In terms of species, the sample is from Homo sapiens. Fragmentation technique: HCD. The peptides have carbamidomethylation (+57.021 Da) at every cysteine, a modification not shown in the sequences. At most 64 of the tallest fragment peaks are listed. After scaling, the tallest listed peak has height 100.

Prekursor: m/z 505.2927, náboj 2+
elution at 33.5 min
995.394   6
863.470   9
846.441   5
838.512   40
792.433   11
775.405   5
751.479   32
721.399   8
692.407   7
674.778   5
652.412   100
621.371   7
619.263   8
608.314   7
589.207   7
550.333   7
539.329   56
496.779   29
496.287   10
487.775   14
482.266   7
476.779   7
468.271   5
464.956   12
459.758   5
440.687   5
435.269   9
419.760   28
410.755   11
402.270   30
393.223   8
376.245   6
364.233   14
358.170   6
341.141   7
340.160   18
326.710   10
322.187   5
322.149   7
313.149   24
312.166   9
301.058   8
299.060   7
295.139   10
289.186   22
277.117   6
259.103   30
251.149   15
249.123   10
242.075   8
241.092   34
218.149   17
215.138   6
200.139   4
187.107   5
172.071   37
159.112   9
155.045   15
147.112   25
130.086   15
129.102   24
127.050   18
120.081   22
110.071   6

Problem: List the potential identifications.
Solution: GNSVLHLAAK
Estimated probability: 0.99

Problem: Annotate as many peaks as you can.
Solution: 110.07 H immonium, 129.10 y(1)-H2O, 130.09 y(1)-NH3, 147.11 y(1), 155.05 b(2)-NH3, 159.11 int(SV-CO), 172.07 b(2), 187.11 int(SV), 200.14 y(2)-H2O, 218.15 y(2), 241.09 b(3)-H2O, 242.08 b(3)-NH3, 251.15 int(LH), 259.10 b(3), 289.19 y(3), 322.19 int(HLA), 326.71 y(6)^2, 340.16 b(4)-H2O, 341.14 b(4)-NH3, 358.17 b(4), 364.23 int(LHL), 376.25 y(7)^2, 393.22 int(HLAA), 402.27 y(4), 410.76 y(8)-H2O^2, 419.76 y(8)^2, 435.27 int(LHLA), 468.27 y(9)-NH3^2, 476.78 y(9)^2, 496.29 precursor-H2O^2, 496.78 precursor-NH3^2, 539.33 y(5), 608.31 b(6), 652.41 y(6), 721.40 b(7), 751.48 y(7), 775.41 b(8)-NH3, 792.43 b(8), 838.51 y(8), 846.44 b(9)-NH3, 863.47 b(9)

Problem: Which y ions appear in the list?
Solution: y1, y2, y3, y4, y5, y6, y7, y8 and y9.

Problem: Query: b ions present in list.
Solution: b2, b3, b4, b6, b7, b8 and b9.

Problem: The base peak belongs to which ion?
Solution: For m/z 652.412, the assignment is y(6): the last 6 residues (LHLAAK), charge 1+.

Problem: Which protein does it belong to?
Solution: Nuclear factor NF-kappa-B p105 subunit (NFKB1, P19838), residues 615 to 624.